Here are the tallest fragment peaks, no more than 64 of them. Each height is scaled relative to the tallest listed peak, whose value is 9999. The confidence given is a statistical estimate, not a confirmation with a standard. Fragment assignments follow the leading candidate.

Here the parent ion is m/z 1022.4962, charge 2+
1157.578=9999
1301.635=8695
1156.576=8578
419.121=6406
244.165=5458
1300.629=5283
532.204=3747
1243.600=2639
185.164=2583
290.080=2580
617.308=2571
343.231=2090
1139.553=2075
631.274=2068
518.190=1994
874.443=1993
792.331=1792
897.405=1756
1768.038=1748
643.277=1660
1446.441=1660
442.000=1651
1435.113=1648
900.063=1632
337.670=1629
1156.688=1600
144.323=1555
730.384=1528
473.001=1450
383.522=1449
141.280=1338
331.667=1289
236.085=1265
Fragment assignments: 244.165 y2; 343.231 y3; 617.308 y5; 874.443 y8; 1156.576 y11; 1243.600 y12; 1300.629 y13; 631.274 b5; 1139.553 y11-NH3; 185.164 a2; 419.121 int. C[Carbamidomethyl]EE; 518.190 int. VC[Carbamidomethyl]EE; 532.204 int. C[Carbamidomethyl]EEL; 1157.578 y11 isotope
Proposed sequence: IVC[Carbamidomethyl]EELGSPANSAVNC[Carbamidomethyl]VPK
Confidence: 0.90
Lower-ranked matches: none found
Chemical formula: C85H142N24O30S2
Calculated monoisotopic mass: 2042.9765 Da
Matched intensity: 60%
Cleavages seen: 8 of 18
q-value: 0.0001
Neutral mass: 2042.978 Da
Residues whose order the peaks leave open: I1-E5, P9-N11, S12-V14, N15-C16, P18-K19

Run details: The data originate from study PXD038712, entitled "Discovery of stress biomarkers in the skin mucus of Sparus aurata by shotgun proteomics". The sample was obtained from Sparus aurata. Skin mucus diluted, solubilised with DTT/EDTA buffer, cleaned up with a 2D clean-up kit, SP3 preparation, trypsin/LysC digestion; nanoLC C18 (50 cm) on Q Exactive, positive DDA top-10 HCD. The sample: material: skin mucus; treatment: hypoxia. Enzyme: trypsin. MS used: Q Exactive.